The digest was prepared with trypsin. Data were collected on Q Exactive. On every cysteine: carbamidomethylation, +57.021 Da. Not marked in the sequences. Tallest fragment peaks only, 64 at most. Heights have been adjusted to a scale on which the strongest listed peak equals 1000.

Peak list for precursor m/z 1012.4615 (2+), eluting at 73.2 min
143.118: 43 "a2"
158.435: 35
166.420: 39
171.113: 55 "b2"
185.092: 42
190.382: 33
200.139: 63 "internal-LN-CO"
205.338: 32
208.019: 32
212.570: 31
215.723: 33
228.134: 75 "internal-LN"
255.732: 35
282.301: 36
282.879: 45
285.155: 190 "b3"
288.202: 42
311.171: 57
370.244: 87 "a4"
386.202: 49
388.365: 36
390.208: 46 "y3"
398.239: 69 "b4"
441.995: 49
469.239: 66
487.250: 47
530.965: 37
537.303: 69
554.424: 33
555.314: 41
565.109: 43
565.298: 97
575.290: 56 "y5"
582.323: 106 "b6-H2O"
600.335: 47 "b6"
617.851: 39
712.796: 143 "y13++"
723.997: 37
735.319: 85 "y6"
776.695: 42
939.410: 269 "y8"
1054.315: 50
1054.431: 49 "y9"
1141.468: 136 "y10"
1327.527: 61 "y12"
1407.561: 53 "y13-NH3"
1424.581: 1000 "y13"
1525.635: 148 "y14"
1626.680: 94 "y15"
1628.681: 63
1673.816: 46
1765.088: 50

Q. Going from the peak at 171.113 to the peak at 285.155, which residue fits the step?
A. That is a gap of 114.042, so it matches asparagine (N) (residue mass 114.043).

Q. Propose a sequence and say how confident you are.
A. GLNLTTPGESDGFCANSQR
Assignment confidence: 99%
Close rivals: none close

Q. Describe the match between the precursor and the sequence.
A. Calculation gives m/z 1012.4605, hence an error of +1.0 ppm.

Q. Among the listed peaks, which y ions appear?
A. y3, y5, y6, y8, y9, y10, y12, y13, y14 and y15.